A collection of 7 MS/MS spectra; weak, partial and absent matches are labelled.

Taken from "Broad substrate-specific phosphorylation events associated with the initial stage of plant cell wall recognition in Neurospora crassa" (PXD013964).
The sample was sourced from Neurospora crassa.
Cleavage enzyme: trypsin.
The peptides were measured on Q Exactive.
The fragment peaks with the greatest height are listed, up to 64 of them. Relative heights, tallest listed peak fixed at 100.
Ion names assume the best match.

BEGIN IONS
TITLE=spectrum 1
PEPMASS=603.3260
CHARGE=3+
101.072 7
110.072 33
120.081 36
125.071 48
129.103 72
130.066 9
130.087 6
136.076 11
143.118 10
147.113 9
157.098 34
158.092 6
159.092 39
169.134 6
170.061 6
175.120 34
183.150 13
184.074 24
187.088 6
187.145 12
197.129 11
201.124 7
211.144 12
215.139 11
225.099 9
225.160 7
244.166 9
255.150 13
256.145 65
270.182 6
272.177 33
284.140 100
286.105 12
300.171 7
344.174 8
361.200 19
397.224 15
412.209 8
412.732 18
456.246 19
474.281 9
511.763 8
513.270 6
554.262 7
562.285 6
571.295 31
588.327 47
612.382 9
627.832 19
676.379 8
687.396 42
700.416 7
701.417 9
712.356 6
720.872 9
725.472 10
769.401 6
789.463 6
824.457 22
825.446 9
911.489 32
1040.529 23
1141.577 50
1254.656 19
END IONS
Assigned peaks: 175.120 y1 +R, 361.200 y2 +W, 474.281 y3 +I, 588.327 y4 +N, 687.396 y5 +V, 824.457 y6 +H, 412.732 y6(2+), 911.489 y7 +S, 456.246 y7(2+), 1040.529 y8 +E, 1141.577 y9 +T, 571.295 y9(2+), 1254.656 y10 +I, 627.832 y10(2+), 720.872 y11(2+) +W, 769.401 y12(2+) +P, 513.270 y12(3+), 157.098 b2 +GV, 270.182 b3 +L, 158.092 y1-17, 344.174 y2-17, 511.763 y8-18(2+), 562.285 y9-18(2+), 712.356 y11-17(2+), 129.103 a2, 183.150 internal LP-28, 187.145 internal IT-28, 197.129 internal IT-18, 211.144 internal LP, 215.139 internal IT, 225.099 internal SH, 256.145 internal PW-28, 272.177 internal WI-28, 284.140 internal PW, 300.171 internal WI, 397.224 internal LPW, 110.072 imm H, 159.092 imm W
Sequence: GVLPWITESHVNIWR with an M+1 precursor (confidence 0.99)

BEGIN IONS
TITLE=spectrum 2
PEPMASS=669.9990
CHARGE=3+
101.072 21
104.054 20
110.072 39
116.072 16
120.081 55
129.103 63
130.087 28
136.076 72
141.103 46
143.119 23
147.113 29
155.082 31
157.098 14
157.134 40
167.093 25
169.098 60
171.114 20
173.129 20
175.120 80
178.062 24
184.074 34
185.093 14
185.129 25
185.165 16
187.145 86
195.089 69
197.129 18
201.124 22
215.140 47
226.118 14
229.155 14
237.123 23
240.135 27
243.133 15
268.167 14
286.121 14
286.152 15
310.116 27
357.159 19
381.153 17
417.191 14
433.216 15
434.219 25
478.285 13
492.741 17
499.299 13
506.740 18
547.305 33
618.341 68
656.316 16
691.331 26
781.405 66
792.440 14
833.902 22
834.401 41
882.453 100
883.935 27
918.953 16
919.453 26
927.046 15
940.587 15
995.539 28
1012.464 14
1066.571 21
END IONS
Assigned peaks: 175.120 y1 +R, 434.219 y3 +MQ, 547.305 y4 +L, 618.341 y5 +A, 781.405 y6 +Y, 882.453 y7 +T, 995.539 y8 +I, 1066.571 y9 +A, 195.089 b2 +GH, 310.116 b3 +D, 381.153 b4 +A, 656.316 b6 +KF, 1012.464 b10, 506.740 b10(2+), 286.152 y2-17, 417.191 y3-17, 433.216 y7-17(2+), 167.093 a2, 155.082 internal PG, 157.134 internal AI-28, 185.129 internal AI, 187.145 internal IT-28, 197.129 internal IT-18, 215.140 internal IT, 286.121 internal PGM, 357.159 internal PGMA, 101.072 imm Q, 104.054 imm M, 110.072 imm H, 120.081 imm F, 136.076 imm Y
Sequence: GHDAKFPGMAITYALMQR with an M+1 precursor (confidence 0.99)

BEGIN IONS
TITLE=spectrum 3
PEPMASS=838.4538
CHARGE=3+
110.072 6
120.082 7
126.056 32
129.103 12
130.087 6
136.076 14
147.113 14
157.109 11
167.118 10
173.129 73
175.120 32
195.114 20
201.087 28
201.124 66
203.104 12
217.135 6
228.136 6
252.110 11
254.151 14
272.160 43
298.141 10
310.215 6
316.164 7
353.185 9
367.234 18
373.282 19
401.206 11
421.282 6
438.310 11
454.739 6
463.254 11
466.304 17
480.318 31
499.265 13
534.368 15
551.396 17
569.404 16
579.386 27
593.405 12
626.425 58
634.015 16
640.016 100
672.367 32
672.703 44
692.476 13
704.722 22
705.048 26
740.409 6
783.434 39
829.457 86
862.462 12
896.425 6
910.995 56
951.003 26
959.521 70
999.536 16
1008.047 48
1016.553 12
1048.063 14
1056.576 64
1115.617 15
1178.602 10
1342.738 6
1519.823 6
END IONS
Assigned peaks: 175.120 y1 +R, 463.254 y8(2+), 783.434 y14(2+), 862.462 y16(2+) +GT, 910.995 y17(2+) +P, 959.521 y18(2+) +P, 1008.047 y19(2+) +P, 1056.576 y20(2+) +P, 201.124 b2 +SI, 272.160 b3 +A, 401.206 b4 +E, 157.109 y1-18, 454.739 y8-17(2+), 951.003 y18-17(2+), 999.536 y19-17(2+), 1048.063 y20-17(2+), 254.151 b3-18, 173.129 a2, 167.118 internal PP-28, 195.114 internal PP, 201.087 internal AE, 298.141 internal AEP, 310.215 internal LPV, 353.185 internal PPGT, 136.076 imm Y
Sequence: SIAEPPPPGTPYALPVPGTQRPNR with an M+1 precursor (confidence 0.90)

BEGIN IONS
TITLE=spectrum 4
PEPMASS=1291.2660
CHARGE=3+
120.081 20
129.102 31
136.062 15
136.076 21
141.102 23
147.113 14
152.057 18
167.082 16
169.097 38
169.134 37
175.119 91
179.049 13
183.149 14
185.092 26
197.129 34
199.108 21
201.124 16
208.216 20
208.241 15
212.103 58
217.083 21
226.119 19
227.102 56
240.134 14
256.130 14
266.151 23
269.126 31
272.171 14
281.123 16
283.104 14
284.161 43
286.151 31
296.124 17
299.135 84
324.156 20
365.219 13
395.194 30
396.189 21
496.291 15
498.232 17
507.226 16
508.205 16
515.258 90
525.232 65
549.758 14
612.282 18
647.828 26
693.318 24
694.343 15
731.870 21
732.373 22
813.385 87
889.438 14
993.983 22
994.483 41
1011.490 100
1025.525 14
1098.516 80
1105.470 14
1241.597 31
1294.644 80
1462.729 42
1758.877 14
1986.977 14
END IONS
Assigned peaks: 175.119 y1 +R, 515.258 y4 +PQD, 813.385 y7 +PSN, 1011.490 y9 +PT, 1098.516 y10 +S, 549.758 y10(2+), 1294.644 y12 +PV, 647.828 y12(2+), 1462.729 y14 +PA, 731.870 y14(2+), 1986.977 y19, 993.983 y19(2+), 286.151 b2 +ER, 496.291 b4 +PI, 498.232 y4-17, 612.282 y5-17, 269.126 b2-17, 240.134 b4-17(2+), 1025.525 b9-98, 1105.470 b9-18, 1241.597 b11-98, 141.102 internal PA-28, 167.082 internal SP-18, 169.097 internal PA, 169.134 internal PV-28, 185.092 internal SP, 197.129 internal PV, 199.108 internal PT, 201.124 internal TV, 212.103 internal PN, 217.083 internal SE, 226.119 internal PQ, 227.102 internal PE, 266.151 internal PAP, 281.123 internal PNS-18, 284.161 internal PVS, 299.135 internal PNS, 324.156 internal PEP, 365.219 internal PAPV, 395.194 internal PEPA, 396.189 internal PNSP, 525.232 internal PNSPE, 732.373 y14(2+) iso1, 994.483 y19(2+) iso1
Sequence: ERPIS(ph)EMTVSEISGSSIPNSPEPAPVSPTPSNPQDR with an M+2 precursor (confidence 0.45); or ERPIS(ph)EMTVSEISGSSIPN(deam)SPEPAPVSPTPSNPQDR with an M+1 precursor (confidence 0.20); or ERPISEMT(ph)VSEISGSSIPNSPEPAPVSPTPSNPQDR with an M+2 precursor (confidence 0.10); or ERPISEMTVS(ph)EISGSSIPNSPEPAPVSPTPSNPQDR with an M+2 precursor (confidence 0.05); or something else (confidence 0.20)

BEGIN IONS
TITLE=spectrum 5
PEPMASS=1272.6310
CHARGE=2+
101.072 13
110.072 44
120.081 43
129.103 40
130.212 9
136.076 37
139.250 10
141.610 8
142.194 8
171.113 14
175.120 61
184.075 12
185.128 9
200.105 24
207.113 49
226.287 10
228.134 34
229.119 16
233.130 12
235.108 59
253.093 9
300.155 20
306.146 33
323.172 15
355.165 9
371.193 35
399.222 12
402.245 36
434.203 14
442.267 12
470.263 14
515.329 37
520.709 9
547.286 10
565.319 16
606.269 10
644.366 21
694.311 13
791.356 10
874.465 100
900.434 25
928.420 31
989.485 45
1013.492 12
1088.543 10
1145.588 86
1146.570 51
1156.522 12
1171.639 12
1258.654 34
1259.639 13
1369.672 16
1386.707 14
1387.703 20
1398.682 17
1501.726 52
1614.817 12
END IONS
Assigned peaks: 175.120 y1 +R, 402.245 y3 +NL, 515.329 y4 +I, 644.366 y5 +E, 874.465 y7 +TE, 989.485 y8 +D, 1088.543 y9 +V, 1145.588 y10 +G, 1258.654 y11 +L, 1386.707 y12 +Q, 1501.726 y13 +D, 1614.817 y14 +I, 235.108 b2 +SF, 306.146 b3 +A, 434.203 b4 +Q, 547.286 b5 +L, 791.356 b7 +ED, 928.420 b8 +H, 1156.522 b10 +ID, 1369.672 y12-17, 207.113 a2, 171.113 internal LG, 228.134 internal IN, 229.119 internal ID, 253.093 internal DH, 371.193 internal QLE, 470.263 internal IDQL, 101.072 imm Q, 110.072 imm H, 120.081 imm F, 1387.703 y12 iso1
Sequence: SFAQLEDHIDQLGVDTEEINLR with an M+2 precursor (confidence 0.99)

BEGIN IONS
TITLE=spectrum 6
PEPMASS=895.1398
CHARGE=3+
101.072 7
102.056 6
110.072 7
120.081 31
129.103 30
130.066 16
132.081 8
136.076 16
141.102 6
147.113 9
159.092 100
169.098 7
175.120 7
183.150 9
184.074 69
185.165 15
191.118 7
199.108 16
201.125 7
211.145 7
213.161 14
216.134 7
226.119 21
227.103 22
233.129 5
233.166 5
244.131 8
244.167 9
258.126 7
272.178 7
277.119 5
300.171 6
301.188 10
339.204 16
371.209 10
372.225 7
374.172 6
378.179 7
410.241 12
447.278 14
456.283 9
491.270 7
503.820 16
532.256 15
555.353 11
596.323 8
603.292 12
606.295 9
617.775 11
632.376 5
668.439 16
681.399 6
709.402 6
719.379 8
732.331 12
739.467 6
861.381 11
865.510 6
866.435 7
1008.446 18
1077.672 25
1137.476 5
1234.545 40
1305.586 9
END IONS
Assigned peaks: 147.113 y1 +K, 244.167 y2 +P, 301.188 y3 +G, 372.225 y4 +A, 532.256 y5 +C(cam), 603.292 y6 +A, 732.331 y7 +E, 861.381 y8 +E, 1008.446 y9 +F, 1234.545 y11 +PE, 617.775 y11(2+), 1305.586 y12 +A, 213.161 b2 +IV, 456.283 b4 +DK, 555.353 b5 +V, 668.439 b6 +L, 447.278 b8(2+) +PQ, 503.820 b9(2+) +L, 1077.672 b10 +A, 632.376 b11(2+) +W, 129.103 y1-18, 185.165 a2, 141.102 internal AP-28, 169.098 internal AP, 183.150 internal LP-28, 199.108 internal PE-28, 211.145 internal LP, 216.134 internal DK-28, 226.119 internal PQ, 227.103 internal PE, 244.131 internal DK, 258.126 internal AW, 272.178 internal WL-28, 277.119 internal EF, 300.171 internal WL, 339.204 internal LPQ, 371.209 internal LAW, 374.172 internal PEF, 410.241 internal PQLA, 596.323 internal PQLAW, 709.402 internal PQLAWL, 101.072 imm Q, 102.056 imm E, 120.081 imm F, 159.092 imm W
Sequence: IVDKVLPQLAWLAPEFEEAC(cam)AGPK with an M+2 precursor (confidence 0.99)

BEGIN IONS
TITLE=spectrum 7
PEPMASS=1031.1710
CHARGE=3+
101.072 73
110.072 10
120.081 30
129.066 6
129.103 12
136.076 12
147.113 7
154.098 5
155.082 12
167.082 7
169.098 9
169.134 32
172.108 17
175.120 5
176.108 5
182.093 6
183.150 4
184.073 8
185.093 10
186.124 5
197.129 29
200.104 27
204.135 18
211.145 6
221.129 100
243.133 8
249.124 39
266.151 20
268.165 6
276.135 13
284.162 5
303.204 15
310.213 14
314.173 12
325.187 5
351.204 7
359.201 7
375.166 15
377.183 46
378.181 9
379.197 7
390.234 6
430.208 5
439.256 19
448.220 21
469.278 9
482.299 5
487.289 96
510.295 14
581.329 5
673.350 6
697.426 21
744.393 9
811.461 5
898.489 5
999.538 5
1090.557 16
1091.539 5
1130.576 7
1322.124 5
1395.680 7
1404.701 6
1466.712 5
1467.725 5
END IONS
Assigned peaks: 147.113 y1 +K, 204.135 y2 +G, 303.204 y3 +V, 390.234 y4 +S, 487.289 y5 +P, 697.426 y7 +PL, 811.461 y8 +N, 898.489 y9 +S, 999.538 y10 +T, 1130.576 y11 +M, 1467.725 y14 +AHQ(deam), 249.124 b2 +TF, 377.183 b3 +Q, 448.220 b4 +A, 129.103 y1-18, 186.124 y2-18, 469.278 y5-18, 430.208 b4-18, 221.129 a2, 167.082 internal PS-18, 169.098 internal AP, 169.134 internal PV-28, 172.108 internal QA-28, 183.150 internal PL-28, 185.093 internal PS, 197.129 internal PV, 200.104 internal QA, 211.145 internal PL, 243.133 internal LE, 266.151 internal PSV-18, 268.165 internal APV, 276.135 internal FQ, 284.162 internal PSV, 310.213 internal PVL, 314.173 internal LEA, 325.187 internal NPL, 439.256 internal PVLE, 510.295 internal PVLEA, 101.072 imm Q, 110.072 imm H, 120.081 imm F, 136.076 imm Y
Sequence: TFQAPVLEAYAMTEAAHQ(deam)MTSNPLPSVGK with an M+1 precursor (confidence 0.65); or TFQAPVLEAYAMTEAAHQMTSNPLPSVGK with an M+2 precursor (confidence 0.20)
Either deamidation, or the instrument picked a heavier isotope.